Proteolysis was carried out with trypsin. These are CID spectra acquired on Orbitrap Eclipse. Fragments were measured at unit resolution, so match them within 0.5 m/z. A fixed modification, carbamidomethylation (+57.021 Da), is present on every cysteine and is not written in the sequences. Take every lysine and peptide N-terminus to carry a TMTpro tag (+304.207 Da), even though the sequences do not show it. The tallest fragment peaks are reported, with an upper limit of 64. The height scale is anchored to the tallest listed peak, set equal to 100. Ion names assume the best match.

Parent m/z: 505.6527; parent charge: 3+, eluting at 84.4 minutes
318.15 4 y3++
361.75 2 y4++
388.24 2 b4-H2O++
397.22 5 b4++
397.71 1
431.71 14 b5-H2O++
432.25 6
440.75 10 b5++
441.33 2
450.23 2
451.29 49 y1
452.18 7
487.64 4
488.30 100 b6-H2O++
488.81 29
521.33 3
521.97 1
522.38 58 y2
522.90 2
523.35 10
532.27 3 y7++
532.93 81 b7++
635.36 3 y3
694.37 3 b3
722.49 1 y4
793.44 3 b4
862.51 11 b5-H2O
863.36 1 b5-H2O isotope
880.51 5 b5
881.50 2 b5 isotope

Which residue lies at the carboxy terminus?
Lysine, i.e. K.

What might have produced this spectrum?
{"FIEVSLAK": 0.99}

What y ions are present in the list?
y1, y2, y3, y4 and y7.

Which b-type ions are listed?
b3, b4, b5 and b7.